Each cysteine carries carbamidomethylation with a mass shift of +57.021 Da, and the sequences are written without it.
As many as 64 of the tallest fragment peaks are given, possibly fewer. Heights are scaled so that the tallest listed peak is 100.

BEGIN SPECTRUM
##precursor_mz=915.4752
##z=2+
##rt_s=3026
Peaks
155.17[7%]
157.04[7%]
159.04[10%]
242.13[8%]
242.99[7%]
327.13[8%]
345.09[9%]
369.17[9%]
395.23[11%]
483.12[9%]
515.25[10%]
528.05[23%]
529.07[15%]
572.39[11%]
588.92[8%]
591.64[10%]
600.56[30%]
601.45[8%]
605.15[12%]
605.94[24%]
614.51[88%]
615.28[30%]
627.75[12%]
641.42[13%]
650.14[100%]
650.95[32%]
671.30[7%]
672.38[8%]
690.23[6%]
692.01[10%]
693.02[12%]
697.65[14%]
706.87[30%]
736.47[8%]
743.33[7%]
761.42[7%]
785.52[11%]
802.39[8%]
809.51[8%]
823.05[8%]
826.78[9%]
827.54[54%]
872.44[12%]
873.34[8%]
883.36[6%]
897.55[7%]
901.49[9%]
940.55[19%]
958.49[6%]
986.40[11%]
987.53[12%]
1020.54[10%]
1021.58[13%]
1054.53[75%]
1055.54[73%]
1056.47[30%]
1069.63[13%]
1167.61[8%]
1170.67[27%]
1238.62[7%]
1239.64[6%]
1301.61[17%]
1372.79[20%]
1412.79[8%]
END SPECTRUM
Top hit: AASDIAMTELPPTHPIR[Label:13C(6)15N(4)]
Reliability: very high
Error: -1.2 ppm | Intensity explained: 21% | Cleavages seen: 8 of 16 | Protein: 14-3-3 protein epsilon (YWHAE, P62258) | Position in protein: 154-170 | Order not shown by the fragments: A1-D4, P11-H14, P15-R17
Peak labels: 327.13 = b4-H2O | 345.09 = b4 | 395.23 = y3 | 515.25 = y4-NH3 | 743.33 = b8-H2O | 761.42 = b8 | 809.51 = y7-H2O | 827.54 = y7 | 872.44 = b9-H2O | 873.34 = b9-H2O M+1 | 940.55 = y8 | 1069.63 = y9 | 1170.67 = y10 | 1301.61 = y11 | 1372.79 = y12

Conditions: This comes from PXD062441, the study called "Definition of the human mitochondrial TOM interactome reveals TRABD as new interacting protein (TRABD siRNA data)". Taxon: Homo sapiens. The sample: strain: HEK293 Flp-In T-REx; material: whole cell lysate; medium: SILAC DMEM high glucose with 10% dialyzed FBS; time: 72 h after siRNA transfection; silac mix: TRABD siRNA versus non-targeting siRNA. Proteins were digested with trypsin. Spectra from Orbitrap Ascend, fragmentation method HCD. Fragment masses are of low resolution, good to about 0.5 m/z.